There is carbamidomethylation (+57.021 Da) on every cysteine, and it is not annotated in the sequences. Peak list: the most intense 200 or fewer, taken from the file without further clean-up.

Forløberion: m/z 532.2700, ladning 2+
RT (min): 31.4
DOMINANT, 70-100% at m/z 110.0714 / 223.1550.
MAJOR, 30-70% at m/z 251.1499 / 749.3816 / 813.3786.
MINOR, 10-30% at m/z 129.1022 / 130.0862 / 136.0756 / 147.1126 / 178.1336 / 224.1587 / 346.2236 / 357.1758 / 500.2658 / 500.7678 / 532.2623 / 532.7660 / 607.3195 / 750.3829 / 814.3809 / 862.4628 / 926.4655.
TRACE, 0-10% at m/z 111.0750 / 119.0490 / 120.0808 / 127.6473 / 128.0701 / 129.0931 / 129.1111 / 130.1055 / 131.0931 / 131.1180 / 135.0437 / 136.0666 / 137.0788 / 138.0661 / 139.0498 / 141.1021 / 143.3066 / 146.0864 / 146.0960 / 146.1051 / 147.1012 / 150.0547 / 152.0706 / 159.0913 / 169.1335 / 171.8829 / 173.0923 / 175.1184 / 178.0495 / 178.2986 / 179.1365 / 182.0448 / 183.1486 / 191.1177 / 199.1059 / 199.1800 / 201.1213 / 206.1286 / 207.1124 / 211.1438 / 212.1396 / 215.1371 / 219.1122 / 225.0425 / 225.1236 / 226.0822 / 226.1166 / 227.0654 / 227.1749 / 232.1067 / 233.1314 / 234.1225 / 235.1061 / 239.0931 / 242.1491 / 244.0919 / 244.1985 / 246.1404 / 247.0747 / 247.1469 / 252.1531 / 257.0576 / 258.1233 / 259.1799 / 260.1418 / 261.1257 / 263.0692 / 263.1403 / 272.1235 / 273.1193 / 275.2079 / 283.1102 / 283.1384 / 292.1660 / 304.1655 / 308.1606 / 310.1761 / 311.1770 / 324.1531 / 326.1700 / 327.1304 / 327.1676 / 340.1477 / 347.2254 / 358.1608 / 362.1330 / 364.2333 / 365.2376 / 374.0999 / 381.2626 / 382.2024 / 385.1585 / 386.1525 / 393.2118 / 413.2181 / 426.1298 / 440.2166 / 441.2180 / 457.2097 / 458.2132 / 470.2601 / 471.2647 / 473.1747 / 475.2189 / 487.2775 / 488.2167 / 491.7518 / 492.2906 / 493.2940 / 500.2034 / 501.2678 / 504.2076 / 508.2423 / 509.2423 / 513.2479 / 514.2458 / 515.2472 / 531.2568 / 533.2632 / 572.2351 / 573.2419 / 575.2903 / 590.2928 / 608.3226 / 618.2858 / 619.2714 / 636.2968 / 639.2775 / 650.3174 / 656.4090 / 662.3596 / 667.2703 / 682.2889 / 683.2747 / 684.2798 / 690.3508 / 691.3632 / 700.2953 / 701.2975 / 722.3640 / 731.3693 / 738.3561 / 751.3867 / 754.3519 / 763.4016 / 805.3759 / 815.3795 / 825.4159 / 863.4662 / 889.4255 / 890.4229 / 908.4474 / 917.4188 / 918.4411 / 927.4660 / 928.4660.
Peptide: HILQDM(+15.99)YK (very likely)
Theoretical neutral mass: 1062.5168 Da
Matched intensity: 80%
Bonds covered: 7 of 7
Protein's organism: Homo sapiens
Precursor neutral mass: 1062.525 Da
Interpreted peaks: 223.1550: a2+ | 110.0714: Imm-H | 251.1499: b2+ | 749.3816: y6-CH4SO+ | 813.3786: y6+ | 532.2623: parent++ | 129.1022: y1-H2O+ | 500.2658: parent-CH4SO++ | 607.3195: b5+ | 147.1126: y1+ | 814.3809: y6+ 13C | 346.2236: b3-H2O+ | 750.3829: y6-CH4SO+ 13C | 862.4628: y7-CH4SO+ | 532.7660: parent++ 13C | 926.4655: y7+ | 136.0756: Imm-Y | 130.0862: y1-NH3+ | 224.1587: a2+ 13C | 500.7678: parent-CH4SO++ 13C | 357.1758: int LQD | 310.1761: y2+ | 457.2097: y3+ | 927.4660: y7+ 13C | 572.2351: y4+ | 608.3226: b5+ 13C | 393.2118: y3-CH4SO+ | 252.1531: b2+ 13C | 508.2423: y4-CH4SO+ | 533.2632: parent++ 13C2 | 863.4662: y7-CH4SO+ 13C | 364.2333: b3+ | 242.1491: int LQ | 492.2906: b4+ | 501.2678: parent-CH4SO++ 13C2 | 636.2968: y5-CH4SO+ | 700.2953: y5+ | 815.3795: y6+ 13C2 | 244.0919: int QD | 690.3508: b6-CH4SO+ | 751.3867: y6-CH4SO+ 13C2 | 754.3519: b6+ | 111.0750: Imm-H 13C | 426.1298: int DM(+15.99)Y | 263.0692: int DM(+15.99) | 199.1800: int IL-CO | 347.2254: b3-H2O+ 13C | 928.4660: y7+ 13C2 | 683.2747: y5-NH3+ | 458.2132: y3+ 13C | 365.2376: b3+ 13C | 590.2928: b5-NH3+ | 470.2601: int ILQD | 890.4229: a7+ 13C | 889.4255: a7+ | 682.2889: y5-H2O+ | 509.2423: y4-CH4SO+ 13C | 573.2419: y4+ 13C | 311.1770: y2+ 13C | 917.4188: b7+ | 701.2975: y5+ 13C | 684.2798: y5-NH3+ 13C | 504.2076: int LQDM(+15.99) | 908.4474: y7-H2O+ | 292.1660: y2-H2O+ | 493.2940: b4+ 13C | 130.1055: y1-H2O+ 13C | 227.1749: int IL | 304.1655: b5++ | 137.0788: Imm-Y 13C

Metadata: This one is from Homo sapiens. The method of fragmentation was HCD.